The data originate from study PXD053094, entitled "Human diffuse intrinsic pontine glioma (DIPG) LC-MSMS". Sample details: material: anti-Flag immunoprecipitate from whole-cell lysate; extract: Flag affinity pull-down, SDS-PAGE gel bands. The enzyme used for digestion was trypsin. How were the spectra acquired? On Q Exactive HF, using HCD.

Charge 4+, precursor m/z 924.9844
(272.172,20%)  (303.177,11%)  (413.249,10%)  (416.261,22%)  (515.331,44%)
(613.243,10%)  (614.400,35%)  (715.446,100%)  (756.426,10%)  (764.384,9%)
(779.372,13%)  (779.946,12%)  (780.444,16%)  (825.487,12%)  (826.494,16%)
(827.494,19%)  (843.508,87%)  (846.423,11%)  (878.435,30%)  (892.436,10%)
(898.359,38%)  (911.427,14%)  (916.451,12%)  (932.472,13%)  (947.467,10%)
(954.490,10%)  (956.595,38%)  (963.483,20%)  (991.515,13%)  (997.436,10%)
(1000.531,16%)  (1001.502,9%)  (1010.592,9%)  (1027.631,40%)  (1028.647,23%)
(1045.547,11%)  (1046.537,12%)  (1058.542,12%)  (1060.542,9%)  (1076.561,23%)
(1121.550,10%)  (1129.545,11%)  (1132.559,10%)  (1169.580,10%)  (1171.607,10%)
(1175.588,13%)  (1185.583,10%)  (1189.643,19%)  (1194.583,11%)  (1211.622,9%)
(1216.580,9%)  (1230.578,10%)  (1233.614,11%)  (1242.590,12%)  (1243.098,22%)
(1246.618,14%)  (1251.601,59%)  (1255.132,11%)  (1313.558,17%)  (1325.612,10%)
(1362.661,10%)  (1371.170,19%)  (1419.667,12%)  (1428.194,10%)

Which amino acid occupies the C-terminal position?
R = arginine.

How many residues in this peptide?
33 amino acid residues.

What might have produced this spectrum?
1. EKYTLEQALLSASQEIEMHADNPAAIQTVVLQR, 0.99

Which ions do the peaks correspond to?
y2 (303.177), y3 (416.261), y4 (515.331), y5 (614.400), y6 (715.446), y7 (843.508), y8 (956.595), y9 (1027.631), y21^2 (1175.588), b6 (764.384), b7 (892.436), b8 (963.483), b9 (1076.561), b10 (1189.643), b15^2 (846.423), b21^2 (1194.583), b22^2 (1251.601), b25^2 (1371.170), y7-H2O (825.487), y7-NH3 (826.494), y7-H2O^2 (413.249), y9-NH3 (1010.592), b9-H2O (1058.542), b21-H2O^2 (1185.583), b22-H2O^2 (1242.590), b22-NH3^2 (1243.098), b25-NH3^2 (1362.661)

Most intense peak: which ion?
m/z 715.446 is due to y6, that is, the last 6 residues (TVVLQR), charge 1+.

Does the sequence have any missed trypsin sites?
Uncut after K2; total 1.